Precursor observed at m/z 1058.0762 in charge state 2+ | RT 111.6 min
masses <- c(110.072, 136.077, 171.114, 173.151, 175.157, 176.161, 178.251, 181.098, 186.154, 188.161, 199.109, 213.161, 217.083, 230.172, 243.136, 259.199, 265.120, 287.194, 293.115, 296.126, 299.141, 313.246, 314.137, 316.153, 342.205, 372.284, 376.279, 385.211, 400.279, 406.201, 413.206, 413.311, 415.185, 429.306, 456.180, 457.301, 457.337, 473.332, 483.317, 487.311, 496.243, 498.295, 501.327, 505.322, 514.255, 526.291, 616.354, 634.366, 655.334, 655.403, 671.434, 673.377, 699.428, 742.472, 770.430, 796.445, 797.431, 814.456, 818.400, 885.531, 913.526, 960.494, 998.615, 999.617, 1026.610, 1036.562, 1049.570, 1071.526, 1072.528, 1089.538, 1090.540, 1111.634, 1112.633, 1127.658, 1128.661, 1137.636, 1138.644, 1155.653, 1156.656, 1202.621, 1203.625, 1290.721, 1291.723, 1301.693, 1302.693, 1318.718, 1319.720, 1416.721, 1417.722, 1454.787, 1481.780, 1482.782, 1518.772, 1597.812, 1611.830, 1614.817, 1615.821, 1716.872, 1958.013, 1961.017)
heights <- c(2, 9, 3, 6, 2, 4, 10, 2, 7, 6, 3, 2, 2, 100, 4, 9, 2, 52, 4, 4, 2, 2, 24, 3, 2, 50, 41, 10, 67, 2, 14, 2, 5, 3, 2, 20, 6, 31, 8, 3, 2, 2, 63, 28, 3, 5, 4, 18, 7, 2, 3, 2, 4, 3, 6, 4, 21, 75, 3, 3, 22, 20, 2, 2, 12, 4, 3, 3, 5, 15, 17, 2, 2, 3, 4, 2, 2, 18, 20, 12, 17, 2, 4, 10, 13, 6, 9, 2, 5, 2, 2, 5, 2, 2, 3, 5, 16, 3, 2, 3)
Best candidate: [TMT6plex]-GLTPTDVLEYYEEK[TMT6plex]
Confidence in the match: 0.99
Could also be: none in contention
Elemental formula: C91[13C]8H153N17[15N]2O31 | Error: +9.0 ppm | Bonds covered: 12 of 13 | Protein match: nitrite reductase (cytochrome; ammonia-forming) (Dhaf_4234, B8FUH1) | Species: Desulfitobacterium hafniense | Measured neutral mass: 2114.138 Da
Interpreted peaks: 136.077 imm. Y, 171.114 int(TP-CO), 181.098 int(TP-H2O), 199.109 int(TP), 213.161 int(VL), 217.083 int(TD), 230.172 cleaved tag, 243.136 int(LE), 259.199 a1, 265.120 int(EY-CO), 287.194 b1, 293.115 int(EY), 296.126 int(PTD-H2O), 314.137 int(PTD), 316.153 int(TDV), 342.205 int(VLE), 372.284 a2, 376.279 y1, 400.279 b2, 406.201 int(LEY), 413.206 int(PTDV), 415.185 int(TPTD), 456.180 int(EYY), 473.332 a3, 483.317 b3-H2O, 487.311 y2-H2O, 501.327 b3, 505.322 y2, 526.291 int(PTDVL), 616.354 y3-H2O, 634.366 y3, 655.334 int(PTDVLE), 671.434 a5, 699.428 b5, 796.445 b6-H2O, 797.431 y4, 814.456 b6, 885.531 a7, 913.526 b7, 960.494 y5, 998.615 a8, 999.617 a8 iso1, 1026.610 b8, 1049.570 precursor-NH3++, 1071.526 y6-H2O, 1089.538 y6, 1090.540 y6 iso1, 1127.658 a9, 1128.661 a9 iso1, 1137.636 b9-H2O, 1138.644 b9-H2O iso1, 1155.653 b9, 1156.656 b9 iso1, 1202.621 y7, 1203.625 y7 iso1, 1290.721 a10, 1291.723 a10 iso1, 1301.693 y8, 1302.693 y8 iso1, 1318.718 b10, 1319.720 b10 iso1, 1416.721 y9, 1481.780 b11, 1614.817 y11

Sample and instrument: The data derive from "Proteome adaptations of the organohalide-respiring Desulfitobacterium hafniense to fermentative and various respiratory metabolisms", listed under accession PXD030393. The biological source of the sample is Desulfitobacterium hafniense DCB-2. Sample details: strain: DCB-2; material: cells; extract: OFF-Gel peptide fraction; fraction: 01. Protease for the digest: trypsin. The peptide ions were fragmented by HCD; the mass spectrometer was Orbitrap Fusion Lumos.